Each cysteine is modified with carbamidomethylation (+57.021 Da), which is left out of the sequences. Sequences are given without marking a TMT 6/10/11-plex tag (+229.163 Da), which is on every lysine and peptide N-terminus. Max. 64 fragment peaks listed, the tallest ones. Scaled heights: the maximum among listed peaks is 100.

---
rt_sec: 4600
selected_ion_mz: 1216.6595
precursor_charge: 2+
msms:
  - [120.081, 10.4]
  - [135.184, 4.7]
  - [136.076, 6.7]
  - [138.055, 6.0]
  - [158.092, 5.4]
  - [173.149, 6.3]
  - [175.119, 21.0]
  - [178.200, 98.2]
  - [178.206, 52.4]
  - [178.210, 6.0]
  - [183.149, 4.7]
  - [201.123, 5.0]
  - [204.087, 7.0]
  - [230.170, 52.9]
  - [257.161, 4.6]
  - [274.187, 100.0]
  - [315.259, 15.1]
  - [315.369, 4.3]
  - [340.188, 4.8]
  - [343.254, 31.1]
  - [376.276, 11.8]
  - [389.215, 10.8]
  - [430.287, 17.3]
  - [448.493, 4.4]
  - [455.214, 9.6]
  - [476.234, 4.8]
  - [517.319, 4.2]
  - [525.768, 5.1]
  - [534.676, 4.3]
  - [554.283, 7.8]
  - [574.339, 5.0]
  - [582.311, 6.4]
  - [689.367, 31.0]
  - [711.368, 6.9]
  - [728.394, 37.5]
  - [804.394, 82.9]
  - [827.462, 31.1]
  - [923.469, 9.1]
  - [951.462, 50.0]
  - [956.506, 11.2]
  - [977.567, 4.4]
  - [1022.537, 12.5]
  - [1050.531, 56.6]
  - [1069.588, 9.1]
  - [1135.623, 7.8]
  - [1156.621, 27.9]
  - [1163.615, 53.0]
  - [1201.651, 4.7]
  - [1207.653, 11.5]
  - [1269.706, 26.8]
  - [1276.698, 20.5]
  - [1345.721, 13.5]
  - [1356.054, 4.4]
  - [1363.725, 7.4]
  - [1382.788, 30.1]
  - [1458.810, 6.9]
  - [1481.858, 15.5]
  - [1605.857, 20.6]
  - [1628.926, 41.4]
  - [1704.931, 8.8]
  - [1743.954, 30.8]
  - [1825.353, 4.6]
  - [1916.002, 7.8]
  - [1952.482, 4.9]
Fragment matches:
175.12	y1+ +R
274.19	y2+ +V
389.22	y3+ +D
728.39	y6+ +PLE
827.46	y7+ +V
956.51	y8+ +E
1069.59	y9+ +L
1156.62	y10+ +S
1269.71	y11+ +L
1382.79	y12+ +L
1481.86	y13+ +V
1628.93	y14+ +F
1743.95	y15+ +D
1916.00	y17+ +GD
343.25	b1+ +L
430.29	b2+ +S
517.32	b3+ +S
574.34	b4+ +G
689.37	b5+ +D
804.39	b6+ +D
951.46	b7+ +F
1050.53	b8+ +V
1163.62	b9+ +L
1276.70	b10+ +L
1363.73	b11+ +S
1605.86	b13+ +LE
1704.93	b14+ +V
158.09	y1-NH3+
257.16	y2-NH3+
711.37	y6-NH3+
1345.72	b11-H2O+
1458.81	b12-H2O+
315.26	a1+
923.47	a7+
1022.54	a8+
1135.62	a9+
1207.65	prec-H2O++
201.12	int(LS)
340.19	int(PLE)
455.21	int(PLED)
554.28	int(PLEDV)
120.08	imm(F)
230.17	tag ion
Peptide: LSSGDDFVLLSLEVPLEDVR (firm, 99%)
Mods: only the fixed ones | Precursor mass error: -0.2 ppm | Share of listed intensity explained: 79% | Measured neutral mass: 2431.304 Da | Residues whose order the peaks leave open: P15-E17

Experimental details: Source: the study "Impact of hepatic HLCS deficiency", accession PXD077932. The sample originates from Mus musculus. Protein digestion was performed with trypsin. Acquired on Orbitrap Fusion Lumos with HCD.